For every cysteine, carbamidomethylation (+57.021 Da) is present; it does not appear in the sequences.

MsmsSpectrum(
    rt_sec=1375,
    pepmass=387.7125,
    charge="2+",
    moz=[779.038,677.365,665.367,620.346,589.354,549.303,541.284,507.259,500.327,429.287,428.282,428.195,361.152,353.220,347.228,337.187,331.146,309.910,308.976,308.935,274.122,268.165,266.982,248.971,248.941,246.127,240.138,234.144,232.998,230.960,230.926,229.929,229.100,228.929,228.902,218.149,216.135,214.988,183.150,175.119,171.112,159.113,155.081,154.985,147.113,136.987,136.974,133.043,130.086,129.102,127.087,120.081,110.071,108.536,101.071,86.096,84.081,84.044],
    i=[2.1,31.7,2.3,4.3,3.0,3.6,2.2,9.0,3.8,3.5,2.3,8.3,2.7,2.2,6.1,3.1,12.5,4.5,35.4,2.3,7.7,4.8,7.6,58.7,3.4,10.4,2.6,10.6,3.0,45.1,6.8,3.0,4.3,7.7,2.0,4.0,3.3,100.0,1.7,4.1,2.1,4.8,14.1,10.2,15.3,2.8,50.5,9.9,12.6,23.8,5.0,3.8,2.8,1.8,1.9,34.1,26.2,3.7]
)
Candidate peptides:
  PGLCLSK 0.98
Modifications: only the fixed ones
Monoisotopic mass: 773.4106 Da
Precursor error: -0.1 ppm
Intensity explained: 36%
Backbone bonds with an ion: 6 of 6
Cleavage: one end was not made by the enzyme
Ions assigned: 84.08 (K-NH3 immonium) | 86.10 (L/I immonium) | 127.09 (a2) | 129.10 (y1-H2O) | 130.09 (y1-NH3) | 133.04 (C(cam) immonium) | 147.11 (y1) | 155.08 (b2) | 216.14 (y2-H2O) | 234.14 (y2) | 268.17 (b3) | 331.15 (int(GLC)) | 347.23 (y3) | 361.15 (int(CLS)) | 428.20 (b4) | 507.26 (y4) | 541.28 (b5) | 620.35 (y5) | 677.37 (y6)

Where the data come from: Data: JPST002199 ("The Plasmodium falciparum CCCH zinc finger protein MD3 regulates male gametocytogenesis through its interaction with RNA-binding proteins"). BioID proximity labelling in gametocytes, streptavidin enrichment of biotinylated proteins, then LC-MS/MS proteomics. The sample: organism: Plasmodium falciparum. Protease used: trypsin. Method used for fragmentation: HCD.